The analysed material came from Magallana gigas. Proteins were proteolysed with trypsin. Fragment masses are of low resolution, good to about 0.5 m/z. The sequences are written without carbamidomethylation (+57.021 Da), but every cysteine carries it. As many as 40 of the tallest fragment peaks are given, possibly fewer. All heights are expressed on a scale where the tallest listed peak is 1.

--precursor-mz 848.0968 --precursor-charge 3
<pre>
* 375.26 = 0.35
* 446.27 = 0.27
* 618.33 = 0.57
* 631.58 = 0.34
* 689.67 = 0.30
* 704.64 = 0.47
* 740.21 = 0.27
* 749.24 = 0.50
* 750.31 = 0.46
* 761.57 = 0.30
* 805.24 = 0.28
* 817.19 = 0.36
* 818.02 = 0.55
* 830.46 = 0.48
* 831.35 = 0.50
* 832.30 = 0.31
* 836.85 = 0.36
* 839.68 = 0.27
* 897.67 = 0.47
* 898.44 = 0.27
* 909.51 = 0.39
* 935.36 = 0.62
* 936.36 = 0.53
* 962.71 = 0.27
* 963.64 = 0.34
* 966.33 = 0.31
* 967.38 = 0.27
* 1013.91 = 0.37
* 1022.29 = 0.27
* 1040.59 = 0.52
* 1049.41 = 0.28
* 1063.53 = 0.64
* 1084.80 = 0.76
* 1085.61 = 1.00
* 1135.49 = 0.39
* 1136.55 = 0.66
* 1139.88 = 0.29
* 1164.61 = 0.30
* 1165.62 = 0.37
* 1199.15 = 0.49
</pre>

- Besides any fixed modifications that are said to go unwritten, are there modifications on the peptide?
  None to report.

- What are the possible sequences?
  YTSEITDVLISGVTQWMTAADLK (99%)

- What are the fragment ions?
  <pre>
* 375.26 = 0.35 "y3"
* 446.27 = 0.27 "y4"
* 618.33 = 0.57 "y6"
* 631.58 = 0.34 "unknown"
* 689.67 = 0.30 "b13^2"
* 704.64 = 0.47 "y13^2"
* 740.21 = 0.27 "b14^2"
* 749.24 = 0.50 "y7"
* 750.31 = 0.46 "unknown"
* 761.57 = 0.30 "unknown"
* 805.24 = 0.28 "unknown"
* 817.19 = 0.36 "unknown"
* 818.02 = 0.55 "unknown"
* 830.46 = 0.48 "unknown"
* 831.35 = 0.50 "unknown"
* 832.30 = 0.31 "unknown"
* 836.85 = 0.36 "unknown"
* 839.68 = 0.27 "unknown"
* 897.67 = 0.47 "b16^2"
* 898.44 = 0.27 "unknown"
* 909.51 = 0.39 "b8"
* 935.36 = 0.62 "y8"
* 936.36 = 0.53 "unknown"
* 962.71 = 0.27 "unknown"
* 963.64 = 0.34 "unknown"
* 966.33 = 0.31 "unknown"
* 967.38 = 0.27 "unknown"
* 1013.91 = 0.37 "b18^2"
* 1022.29 = 0.27 "b9 or y19-H2O^2"
* 1040.59 = 0.52 "unknown"
* 1049.41 = 0.28 "b19^2"
* 1063.53 = 0.64 "y9"
* 1084.80 = 0.76 "b20^2"
* 1085.61 = 1.00 "unknown"
* 1135.49 = 0.39 "b10"
* 1136.55 = 0.66 "unknown"
* 1139.88 = 0.29 "y21^2"
* 1164.61 = 0.30 "y10"
* 1165.62 = 0.37 "unknown"
* 1199.15 = 0.49 "unknown"
</pre>

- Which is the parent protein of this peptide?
  Gamma-glutamyltranspeptidase 1 (A0A8W8LF55), residues 291 to 313.

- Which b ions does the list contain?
  b8, b10, b13, b14, b16, b18, b19 and b20.

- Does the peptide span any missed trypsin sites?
  Count: 0.